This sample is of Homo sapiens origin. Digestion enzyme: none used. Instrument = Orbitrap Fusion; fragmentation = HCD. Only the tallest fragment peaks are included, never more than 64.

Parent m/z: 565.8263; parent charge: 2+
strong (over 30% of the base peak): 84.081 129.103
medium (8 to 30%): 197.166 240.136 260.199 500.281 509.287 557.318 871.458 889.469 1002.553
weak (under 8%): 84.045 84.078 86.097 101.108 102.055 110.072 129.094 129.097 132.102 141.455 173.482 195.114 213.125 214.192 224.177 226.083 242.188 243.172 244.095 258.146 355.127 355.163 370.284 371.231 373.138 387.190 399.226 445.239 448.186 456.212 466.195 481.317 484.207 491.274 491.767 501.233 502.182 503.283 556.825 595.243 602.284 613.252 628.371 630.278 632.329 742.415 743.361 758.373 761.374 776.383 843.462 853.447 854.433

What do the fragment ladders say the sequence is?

The 2+ precursor at m/z 565.8263 corresponds to a neutral mass of 1129.638 Da.

The y ions, taken from the C-terminus, build up from water plus a proton (19.018):
y1 132.102: +113.084 = L/I
y2 260.199: +128.097 = K
y4 503.283: +243.084 = a gap that may be D + Q, or E + N, or G + W (this step gives no order)
y5 632.329: +129.046 = E
y6 761.374: +129.045 = E
y7 889.469: +128.095 = K
y8 1002.553: +113.084 = L/I
From the final y ion to the full peptide (MH+): 128.09 = K

Here is the b series, read from the N-terminus and starting from a proton (1.007):
b2 242.188: +241.181 = a gap that may be K + L/I (this step gives no order)
b3 370.284: +128.096 = K
b5 628.371: +258.087 = possibly E + E
b6 742.415: +114.044 = N
b7 871.458: +129.043 = E
Gap from the last b ion to MH+ - H2O: 241.18 = a gap that may be K + L/I (this step gives no order)

Record: peptide KIKEENEKL, matched; mass 1129.634 Da, calculated. The mass differences alone cannot distinguish L from I.

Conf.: confident
Assignments:
mz,ion
84.045,imm. E-H2O
84.081,imm. K-NH3
86.097,imm. L/I
101.108,a1
102.055,imm. E
132.102,y1
214.192,a2
224.177,b2-H2O
242.188,b2
243.172,y2-NH3
260.199,y2
355.127,internal EEN-H2O
370.284,b3
371.231,y3-H2O
373.138,internal EEN
387.190,internal KEE
445.239,y7++
481.317,b4-H2O
491.274,b8-H2O++
491.767,b8-NH3++
500.281,b8++
501.233,internal KEEN
502.182,internal EENE
503.283,y4
556.825,prec-H2O++
557.318,prec-NH3++
628.371,b5
632.329,y5
742.415,b6
743.361,y6-H2O
761.374,y6
843.462,a7
853.447,b7-H2O
854.433,b7-NH3
871.458,b7
889.469,y7
1002.553,y8